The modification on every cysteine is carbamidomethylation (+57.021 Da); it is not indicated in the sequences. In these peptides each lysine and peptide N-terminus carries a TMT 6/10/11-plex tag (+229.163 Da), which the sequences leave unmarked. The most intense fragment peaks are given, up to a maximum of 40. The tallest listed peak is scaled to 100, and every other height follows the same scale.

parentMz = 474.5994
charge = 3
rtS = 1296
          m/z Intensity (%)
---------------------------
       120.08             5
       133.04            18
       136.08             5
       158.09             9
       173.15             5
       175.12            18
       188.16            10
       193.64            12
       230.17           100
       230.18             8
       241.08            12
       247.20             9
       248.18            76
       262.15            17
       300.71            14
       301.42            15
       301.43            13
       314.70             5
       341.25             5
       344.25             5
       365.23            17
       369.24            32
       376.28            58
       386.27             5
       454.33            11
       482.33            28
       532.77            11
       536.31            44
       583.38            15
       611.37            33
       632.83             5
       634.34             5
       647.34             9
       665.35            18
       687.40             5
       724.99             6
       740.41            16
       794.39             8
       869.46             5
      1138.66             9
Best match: RLEEECK
Match confidence: secure, 99%
Elemental formula: C54[13C]8H106N14[15N]2O19S | Monoisotopic mass: 1420.7750 Da | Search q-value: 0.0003 | Protein: Actin filament-associated protein 1 (Afap1, Q80YS6) | Position in protein: 618-624 | Organism: Mus musculus | Neutral mass: 1420.776 Da
Fragment assignments: 376.28 y1 | 536.31 y2 | 665.35 y3 | 794.39 y4 | 386.27 b1 | 193.64 b1(2+) | 314.70 b3(2+) | 647.34 y3-H2O | 482.33 b2-NH3 | 611.37 b3-NH3 | 740.41 b4-NH3 | 869.46 b5-NH3 | 133.04 imm C(cam) | 230.17 tag ion

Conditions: The origin of the sample is Mus musculus. The sample: run type: fraction series; material: hippocampus; time: 12 months of age; extract: RIPA-insoluble fraction (8 M urea, 2% SDS); tmt mix: wild type and N40K transgenic; fraction: 29. For digestion, trypsin was used. Spectra were recorded on Q Exactive HF using HCD fragmentation.